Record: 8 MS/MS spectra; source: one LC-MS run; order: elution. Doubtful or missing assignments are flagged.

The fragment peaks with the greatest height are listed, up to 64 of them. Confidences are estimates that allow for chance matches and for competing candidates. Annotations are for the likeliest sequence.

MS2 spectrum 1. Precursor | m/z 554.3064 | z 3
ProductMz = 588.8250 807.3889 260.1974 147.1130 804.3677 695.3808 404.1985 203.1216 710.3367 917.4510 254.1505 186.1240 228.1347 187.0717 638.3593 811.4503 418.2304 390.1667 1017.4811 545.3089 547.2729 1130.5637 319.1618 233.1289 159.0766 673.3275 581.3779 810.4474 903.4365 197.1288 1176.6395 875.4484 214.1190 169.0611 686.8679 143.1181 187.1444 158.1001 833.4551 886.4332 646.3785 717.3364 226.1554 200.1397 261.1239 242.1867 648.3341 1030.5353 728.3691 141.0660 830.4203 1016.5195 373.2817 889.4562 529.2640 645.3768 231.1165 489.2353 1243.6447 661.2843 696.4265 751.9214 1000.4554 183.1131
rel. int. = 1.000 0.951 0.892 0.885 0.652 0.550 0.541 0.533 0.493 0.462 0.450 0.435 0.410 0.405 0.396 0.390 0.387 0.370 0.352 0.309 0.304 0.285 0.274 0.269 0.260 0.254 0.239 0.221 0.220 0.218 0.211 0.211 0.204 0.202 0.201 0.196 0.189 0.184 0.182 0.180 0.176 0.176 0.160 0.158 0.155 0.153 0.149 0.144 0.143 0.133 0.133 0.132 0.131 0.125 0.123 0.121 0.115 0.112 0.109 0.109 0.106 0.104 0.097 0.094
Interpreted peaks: y1 +K at 147.1130; y2 +L at 260.1974; y3 +I at 373.2817; y3++ at 187.1444; y8 at 833.4551; y11++ +GGK(me) at 545.3089; y12 +S at 1176.6395; y12++ at 588.8250; y13++ +V at 638.3593; y14++ +N at 695.3808; y15++ +I at 751.9214; b2 +GT at 159.0766; y2-H2O at 242.1867; y14-NH3++ at 686.8679; b2-H2O at 141.0660; b3-H2O at 254.1505; b9-H2O at 810.4474
Proposed peptide: GTINVSGGK(me)GNTGMILK
Match confidence: 85%
Close rivals: something unlisted (confidence 15%)
Monoisotopic mass: 1659.8978 Da
Precursor mass error: -0.3 ppm
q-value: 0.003
From protein: Autotransporter beta-domain protein (HMPREF0397_1283, D5RDJ8)
Neutral mass: 1659.897 Da
Residues the ladder does not order: G1-T2, G7-K9, G10-M14

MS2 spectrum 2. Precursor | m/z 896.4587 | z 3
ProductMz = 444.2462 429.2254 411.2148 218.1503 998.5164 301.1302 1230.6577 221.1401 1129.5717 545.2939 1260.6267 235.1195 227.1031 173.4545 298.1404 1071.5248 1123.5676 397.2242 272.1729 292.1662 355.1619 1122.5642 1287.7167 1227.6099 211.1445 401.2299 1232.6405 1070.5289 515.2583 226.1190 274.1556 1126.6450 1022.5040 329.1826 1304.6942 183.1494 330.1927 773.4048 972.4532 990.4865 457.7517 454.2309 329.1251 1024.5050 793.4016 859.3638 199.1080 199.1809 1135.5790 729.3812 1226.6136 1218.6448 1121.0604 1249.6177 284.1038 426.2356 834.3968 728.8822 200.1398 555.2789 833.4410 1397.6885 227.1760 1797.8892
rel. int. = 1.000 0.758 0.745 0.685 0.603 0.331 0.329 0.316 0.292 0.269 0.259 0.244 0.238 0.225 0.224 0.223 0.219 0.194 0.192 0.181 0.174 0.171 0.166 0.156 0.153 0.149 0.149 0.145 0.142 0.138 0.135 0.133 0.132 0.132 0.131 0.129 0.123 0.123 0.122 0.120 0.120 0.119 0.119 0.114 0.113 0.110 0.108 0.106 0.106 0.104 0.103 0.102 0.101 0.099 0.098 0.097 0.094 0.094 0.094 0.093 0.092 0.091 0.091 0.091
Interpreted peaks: y2 +AK at 218.1503; y4 +PE at 444.2462; y5 +T at 545.2939; y7 +EV at 773.4048; y9 +PQ at 998.5164; y10 +H at 1135.5790; y11 +N at 1249.6177; y17++ at 1024.5050; y19++ +PI at 1129.5717; b2 +KY at 292.1662; b3 +H at 429.2254; y2-H2O at 200.1398; y3-H2O at 329.1826; y4-H2O at 426.2356; y19-NH3++ at 1121.0604; b2-H2O at 274.1556; b3-H2O at 411.2148; a3 at 401.2299; internal-PI-CO at 183.1494; internal-TP at 199.1080; internal-PI at 211.1445; internal-PQ at 226.1190; internal-PE at 227.1031; internal-HP at 235.1195; internal-PEA at 298.1404; internal-YH at 301.1302; internal-PQE at 355.1619; internal-PIW at 397.2242; internal-PQEV at 454.2309; internal-WLNT at 515.2583; internal-PQEVT at 555.2789
Proposed peptide: KYHPIWLNTHFNHPQEVTPEAK selected as M+1
Match confidence: 90%
Close rivals: none
Monoisotopic mass: 2685.3452 Da
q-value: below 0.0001
From protein: L-lysine 2,3-aminomutase (kamA, Q8RHX4)
Neutral mass: 2686.354 Da (M+1 peak)
Residues the ladder does not order: K1-Y2, P4-I5, W6-F11, P14-Q15, E16-V17, P19-E20, A21-K22

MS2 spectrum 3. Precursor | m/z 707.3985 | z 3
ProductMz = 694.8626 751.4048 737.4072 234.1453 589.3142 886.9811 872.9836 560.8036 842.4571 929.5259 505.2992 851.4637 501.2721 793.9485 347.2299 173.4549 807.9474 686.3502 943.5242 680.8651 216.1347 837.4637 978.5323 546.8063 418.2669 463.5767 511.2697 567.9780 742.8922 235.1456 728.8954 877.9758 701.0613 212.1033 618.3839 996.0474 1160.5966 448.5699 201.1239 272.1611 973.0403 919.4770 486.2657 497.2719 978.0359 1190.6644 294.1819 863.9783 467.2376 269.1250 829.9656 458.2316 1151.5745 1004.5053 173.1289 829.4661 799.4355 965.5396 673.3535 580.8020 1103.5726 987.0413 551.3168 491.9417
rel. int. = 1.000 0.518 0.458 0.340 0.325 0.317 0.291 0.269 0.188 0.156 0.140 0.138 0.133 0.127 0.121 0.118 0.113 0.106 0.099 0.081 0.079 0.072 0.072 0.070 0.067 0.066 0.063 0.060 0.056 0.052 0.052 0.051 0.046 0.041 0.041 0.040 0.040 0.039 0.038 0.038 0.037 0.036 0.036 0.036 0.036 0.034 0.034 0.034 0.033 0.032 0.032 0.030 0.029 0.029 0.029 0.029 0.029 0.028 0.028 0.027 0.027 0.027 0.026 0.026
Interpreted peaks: y2 +SK at 234.1453; y3 +L at 347.2299; y4 +A at 418.2669; y5 +S at 505.2992; y6 +I at 618.3839; b4 at 551.3168; b10++ at 511.2697; b11++ +V at 560.8036; b12++ +G at 589.3142; b14++ +PN at 694.8626; b15++ +I at 751.4048; b16++ +I at 807.9474; b17++ +S at 851.4637; b18++ +A at 886.9811; b19++ +L at 943.5242; b20++ +S at 987.0413; y2-H2O at 216.1347; y4-NH3++ at 201.1239; y20-H2O++ at 973.0403; b9-NH3++ at 467.2376; b10-NH3 at 1004.5053; b11-NH3 at 1103.5726; b12-NH3 at 1160.5966; b12-NH3++ at 580.8020; b14-NH3++ at 686.3502; b15-NH3++ at 742.8922; b16-NH3++ at 799.4355; b17-H2O++ at 842.4571; b18-H2O++ at 877.9758; b20-H2O++ at 978.0359; b20-NH3++ at 978.5323; prec-H2O+++ at 701.0613; internal-PN at 212.1033; internal-GPN at 269.1250; internal-ISA at 272.1611
Proposed peptide: RTHRPTGGSAVGPNIISALSK selected as M+1
Match confidence: 99%
Close rivals: none
Monoisotopic mass: 2118.1658 Da
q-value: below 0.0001
From protein: Urocanate reductase (HMPREF0397_1462, D5RE27)
Neutral mass: 2119.174 Da (M+1 peak)
Residues the ladder does not order: R1-R4, P5-A10, P13-N14

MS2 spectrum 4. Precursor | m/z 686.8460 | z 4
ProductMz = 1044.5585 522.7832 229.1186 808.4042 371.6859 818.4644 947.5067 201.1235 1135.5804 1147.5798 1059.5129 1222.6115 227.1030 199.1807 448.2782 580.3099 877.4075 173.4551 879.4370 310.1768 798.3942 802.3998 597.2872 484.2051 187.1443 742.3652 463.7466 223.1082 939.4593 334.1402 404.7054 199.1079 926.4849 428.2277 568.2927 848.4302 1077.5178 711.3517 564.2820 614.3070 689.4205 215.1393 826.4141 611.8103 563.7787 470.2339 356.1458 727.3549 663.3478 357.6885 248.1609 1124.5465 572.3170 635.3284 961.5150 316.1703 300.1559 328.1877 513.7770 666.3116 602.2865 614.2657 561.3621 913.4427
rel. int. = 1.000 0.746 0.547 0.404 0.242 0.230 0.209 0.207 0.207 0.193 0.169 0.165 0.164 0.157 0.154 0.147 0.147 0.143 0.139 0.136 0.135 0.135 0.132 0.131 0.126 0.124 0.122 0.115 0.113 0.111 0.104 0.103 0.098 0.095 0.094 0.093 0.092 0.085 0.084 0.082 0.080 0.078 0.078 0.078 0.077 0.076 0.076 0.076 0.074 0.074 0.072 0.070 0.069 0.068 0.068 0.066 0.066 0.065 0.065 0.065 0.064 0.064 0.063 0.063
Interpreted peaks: y2 +YK at 310.1768; y4 +EY at 602.2865; y6 +TV at 802.3998; y7 +H at 939.4593; y7++ at 470.2339; y9 +PV at 1135.5804; y9++ at 568.2927; y10 +S at 1222.6115; y10++ at 611.8103; b6 at 614.3070; b7 +Q at 742.3652; b7++ at 371.6859; b8++ +L at 428.2277; b9 +A at 926.4849; b9++ at 463.7466; b11-H2O++ at 563.7787; internal-LAM at 316.1703; internal-PVHTVE at 663.3478; b11-H2O++ isotope at 564.2820
Proposed peptide: KYGGHAQLAMSYTISPVHTVEYYK selected as M+1
Match confidence: 90%
Close rivals: none
Monoisotopic mass: 2742.3476 Da
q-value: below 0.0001
From protein: HMGL-like protein (oadA, D5RB19)
Neutral mass: 2743.355 Da (M+1 peak)
Residues the ladder does not order: K1-A6, M10-I14, P16-V17, T19-V20, E21-Y22, Y23-K24

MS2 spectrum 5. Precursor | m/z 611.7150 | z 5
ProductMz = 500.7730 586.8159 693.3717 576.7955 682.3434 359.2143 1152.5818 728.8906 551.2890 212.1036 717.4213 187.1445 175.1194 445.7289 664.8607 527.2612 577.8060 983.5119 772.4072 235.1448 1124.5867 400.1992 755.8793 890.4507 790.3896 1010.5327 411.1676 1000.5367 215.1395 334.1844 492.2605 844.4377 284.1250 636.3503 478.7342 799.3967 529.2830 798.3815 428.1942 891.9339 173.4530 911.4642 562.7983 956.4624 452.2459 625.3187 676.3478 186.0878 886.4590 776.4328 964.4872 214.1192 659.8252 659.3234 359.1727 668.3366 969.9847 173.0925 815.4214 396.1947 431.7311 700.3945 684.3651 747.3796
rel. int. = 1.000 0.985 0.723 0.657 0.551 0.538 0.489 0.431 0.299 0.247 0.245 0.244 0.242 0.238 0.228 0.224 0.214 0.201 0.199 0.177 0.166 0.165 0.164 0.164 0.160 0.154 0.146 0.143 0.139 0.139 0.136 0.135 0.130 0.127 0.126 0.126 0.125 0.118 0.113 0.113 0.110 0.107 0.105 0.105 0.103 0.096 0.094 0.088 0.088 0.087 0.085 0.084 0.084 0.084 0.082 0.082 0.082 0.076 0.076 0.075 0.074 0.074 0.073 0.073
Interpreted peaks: y1 +R at 175.1194; y6 at 717.4213; y6++ at 359.2143; y8++ +AD at 452.2459; y9 +P at 1000.5367; y9++ at 500.7730; y9+++ at 334.1844; y11++ +AT at 586.8159; y12++ +V at 636.3503; y13++ +G at 664.8607; y14++ +G at 693.3717; y15++ +A at 728.8906; y16++ +S at 772.4072; b3 +YVH at 400.1992; b8 at 956.4624; b8++ at 478.7342; b9++ +P at 527.2612; b10 +V at 1152.5818; b10++ at 576.7955; b11++ +P at 625.3187; b12++ +N at 682.3434; b13++ +F at 755.8793; b14++ +S at 799.3967; b17++ +AGG at 891.9339; y6-NH3 at 700.3945; y7-NH3 at 815.4214; y8-NH3 at 886.4590; y9-NH3 at 983.5119; y9-NH3++ at 492.2605; y11-H2O++ at 577.8060; y14-H2O++ at 684.3651; b14-H2O++ at 790.3896; a2 at 235.1448; a10 at 1124.5867; internal-AT at 173.0925; internal-AGG at 186.0878; internal-PN at 212.1036; internal-GGV at 214.1192; internal-PAD at 284.1250; internal-PNF at 359.1727
Proposed peptide: YVHDN(deam)GRLPVPNFSAGGVATPADAALMRR selected as M+1
Match confidence: 90%
Close rivals: none
Monoisotopic mass: 3052.5301 Da
From protein: Pyridoxal 5'-phosphate synthase subunit PdxS (pdxS, Q8RDP7)
Neutral mass: 3053.539 Da (M+1 peak)
Residues the ladder does not order: Y1-H3, D4-L8, A19-T20, A22-D23, A24-R28

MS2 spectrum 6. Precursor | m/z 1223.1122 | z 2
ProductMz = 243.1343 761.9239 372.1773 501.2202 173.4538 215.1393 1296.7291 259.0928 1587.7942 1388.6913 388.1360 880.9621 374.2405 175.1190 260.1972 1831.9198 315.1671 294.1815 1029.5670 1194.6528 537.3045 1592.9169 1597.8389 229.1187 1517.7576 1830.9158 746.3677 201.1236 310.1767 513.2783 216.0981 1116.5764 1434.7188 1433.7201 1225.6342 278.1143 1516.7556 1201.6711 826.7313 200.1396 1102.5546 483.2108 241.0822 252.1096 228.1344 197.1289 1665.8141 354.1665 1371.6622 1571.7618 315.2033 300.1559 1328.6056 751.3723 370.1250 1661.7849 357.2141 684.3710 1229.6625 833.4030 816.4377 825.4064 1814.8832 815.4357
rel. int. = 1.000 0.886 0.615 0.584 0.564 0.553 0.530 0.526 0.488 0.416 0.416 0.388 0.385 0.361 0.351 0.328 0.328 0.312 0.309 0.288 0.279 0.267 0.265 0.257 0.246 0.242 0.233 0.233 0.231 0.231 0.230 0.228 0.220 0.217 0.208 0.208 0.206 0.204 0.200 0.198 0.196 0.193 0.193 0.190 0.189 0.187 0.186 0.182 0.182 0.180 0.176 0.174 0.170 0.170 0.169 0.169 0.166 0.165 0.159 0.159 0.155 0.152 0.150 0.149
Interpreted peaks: y2 +IK at 260.1972; y3 +N at 374.2405; y4 +Y at 537.3045; y5 +F at 684.3710; y10 at 1225.6342; y11 +Y at 1388.6913; y12 +Q at 1516.7556; y13 +A at 1587.7942; y16 +GSV at 1830.9158; b2 +IE at 243.1343; b3 +E at 372.1773; b4 +E at 501.2202; b15 at 1661.7849; y3-NH3 at 357.2141; y11-NH3 at 1371.6622; b3-H2O at 354.1665; b4-H2O at 483.2108; a2 at 215.1393; internal-ELG at 300.1559; internal-GSVA at 315.1671; internal-EEE-H2O at 370.1250; internal-EEE at 388.1360; y12 isotope at 1517.7576; y16 isotope at 1831.9198
Proposed peptide: IEEELGSVAQYNGRDVFYNIK selected as M+1
Match confidence: 99%
Close rivals: none
Monoisotopic mass: 2443.2020 Da
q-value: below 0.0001
From protein: Enolase (eno, Q8RI55)
Neutral mass: 2444.210 Da (M+1 peak)
Residues the ladder does not order: I1-E2, G6-V8, N12-D15, I20-K21

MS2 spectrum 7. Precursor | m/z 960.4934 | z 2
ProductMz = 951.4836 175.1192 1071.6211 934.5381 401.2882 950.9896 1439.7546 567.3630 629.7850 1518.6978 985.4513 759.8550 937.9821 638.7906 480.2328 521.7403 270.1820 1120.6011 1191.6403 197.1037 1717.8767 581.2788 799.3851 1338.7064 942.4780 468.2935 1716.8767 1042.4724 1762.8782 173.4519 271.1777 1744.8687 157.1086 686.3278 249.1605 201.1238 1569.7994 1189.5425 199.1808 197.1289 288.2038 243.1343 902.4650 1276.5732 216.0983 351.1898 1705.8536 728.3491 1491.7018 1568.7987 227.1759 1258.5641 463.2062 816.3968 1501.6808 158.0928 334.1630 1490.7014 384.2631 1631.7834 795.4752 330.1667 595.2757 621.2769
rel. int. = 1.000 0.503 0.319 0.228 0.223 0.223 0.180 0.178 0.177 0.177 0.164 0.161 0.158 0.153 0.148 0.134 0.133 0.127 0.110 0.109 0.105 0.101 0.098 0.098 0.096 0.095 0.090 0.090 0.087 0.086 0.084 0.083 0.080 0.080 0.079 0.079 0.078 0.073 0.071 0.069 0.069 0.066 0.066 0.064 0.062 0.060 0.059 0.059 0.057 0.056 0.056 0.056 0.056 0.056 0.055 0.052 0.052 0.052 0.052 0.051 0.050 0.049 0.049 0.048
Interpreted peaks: y1 +R at 175.1192; y2 +I at 288.2038; y3 +L at 401.2882; y8 at 934.5381; y10 +GE at 1120.6011; y11 +A at 1191.6403; y12 +F at 1338.7064; y13 +T at 1439.7546; y14 +E at 1568.7987; y15 +H at 1705.8536; y16 +G at 1762.8782; b3 +RGH at 351.1898; b4 +E at 480.2328; b5 +T at 581.2788; b6 +F at 728.3491; b7 +A at 799.3851; b9 +GE at 985.4513; b10 +G at 1042.4724; b10++ at 521.7403; b11 +F at 1189.5425; b11++ at 595.2757; b12 +S at 1276.5732; b12++ at 638.7906; b14 +LE at 1518.6978; b14++ at 759.8550; b15 +L at 1631.7834; b15++ at 816.3968; b16 +I at 1744.8687; y1-H2O at 157.1086; y1-NH3 at 158.0928; y2-NH3 at 271.1777; y3-NH3 at 384.2631; b2-NH3 at 197.1037; b3-NH3 at 334.1630; b4-NH3 at 463.2062; b12-H2O at 1258.5641; b12-H2O++ at 629.7850; b13-H2O++ at 686.3278; b14-NH3 at 1501.6808; a14 at 1490.7014; a16 at 1716.8767; prec-H2O++ at 950.9896; prec-NH3++ at 951.4836; internal-LI-CO at 199.1808; internal-SL at 201.1238; internal-LI at 227.1759; internal-LE at 243.1343; internal-SLE at 330.1667; a14 isotope at 1491.7018; y14 isotope at 1569.7994; a16 isotope at 1717.8767
Proposed peptide: RGHETFAGEGFSLELIR selected as M+1
Match confidence: 50%
Close rivals: RGHETFAGEGFSIELIR selected as M+1 (confidence 50%)
I/L variants: identical fragment masses.
Neutral mass: 1918.972 Da (M+1 peak)

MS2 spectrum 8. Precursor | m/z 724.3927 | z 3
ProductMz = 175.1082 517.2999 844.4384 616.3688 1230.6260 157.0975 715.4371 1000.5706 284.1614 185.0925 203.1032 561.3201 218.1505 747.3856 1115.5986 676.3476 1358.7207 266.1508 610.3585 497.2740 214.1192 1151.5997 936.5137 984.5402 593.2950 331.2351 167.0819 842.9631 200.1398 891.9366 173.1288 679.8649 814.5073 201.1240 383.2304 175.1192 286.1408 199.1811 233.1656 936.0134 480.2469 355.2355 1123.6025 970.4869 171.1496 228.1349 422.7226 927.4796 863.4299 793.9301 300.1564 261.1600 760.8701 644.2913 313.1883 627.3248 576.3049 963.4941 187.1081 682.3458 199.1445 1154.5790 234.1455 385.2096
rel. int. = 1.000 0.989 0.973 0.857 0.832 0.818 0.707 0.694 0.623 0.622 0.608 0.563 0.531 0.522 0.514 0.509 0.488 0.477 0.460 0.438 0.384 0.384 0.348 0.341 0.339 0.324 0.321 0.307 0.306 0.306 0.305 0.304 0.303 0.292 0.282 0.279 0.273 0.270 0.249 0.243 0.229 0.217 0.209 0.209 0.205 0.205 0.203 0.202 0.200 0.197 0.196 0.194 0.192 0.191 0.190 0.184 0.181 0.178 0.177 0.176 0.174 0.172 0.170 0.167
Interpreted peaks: y2 +AK at 218.1505; y3 +I at 331.2351; y5 +GE at 517.2999; y6 +V at 616.3688; y7 +V at 715.4371; y8 +V at 814.5073; y10 +GE at 1000.5706; y11 +N(deam) at 1115.5986; y12 +D at 1230.6260; y13 +K at 1358.7207; y13++ at 679.8649; y16++ +VNI at 842.9631; y18++ +SV at 936.0134; y19++ +P at 984.5402; b2 +TT at 203.1032; b3 +P at 300.1564; y2-H2O at 200.1398; y2-NH3 at 201.1240; b2-H2O at 185.0925; b7-NH3 at 682.3458; a2 at 175.1082; internal-VG at 157.0975; internal-VV-CO at 171.1496; internal-SV at 187.1081; internal-VV at 199.1445; internal-VN at 214.1192; internal-NI at 228.1349; internal-PSV-H2O at 266.1508; internal-PSV at 284.1614; internal-TPS at 286.1408; internal-VVN at 313.1883; internal-VVVG at 355.2355; internal-PSVV at 383.2304; internal-TPSV at 385.2096; internal-PSVVN at 497.2740; internal-PSVVNI at 610.3585; y18++ isotope at 936.5137
Proposed peptide: TTPSVVNIKDN(deam)GEVVVGEIAK selected as M+1
Match confidence: 90%
Close rivals: none
Monoisotopic mass: 2169.1529 Da
From protein: Chaperone protein DnaK (dnaK, Q8RH05)
Neutral mass: 2170.156 Da (M+1 peak)
Residues the ladder does not order: S4-V5, V6-I8, G12-E13, G17-E18, A20-K21

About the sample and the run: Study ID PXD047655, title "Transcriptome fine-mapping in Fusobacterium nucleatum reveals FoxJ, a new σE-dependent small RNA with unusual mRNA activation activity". Species: Fusobacterium nucleatum subsp. nucleatum ATCC 23726. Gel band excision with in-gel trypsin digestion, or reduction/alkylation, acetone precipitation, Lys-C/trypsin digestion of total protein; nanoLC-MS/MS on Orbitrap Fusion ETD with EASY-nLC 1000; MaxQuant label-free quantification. Sample conditions: strain: ATCC 23726; material: cells; genome: NZ_CP028109.1. The digesting enzyme was trypsin. Data were collected with HCD fragmentation on Orbitrap Fusion.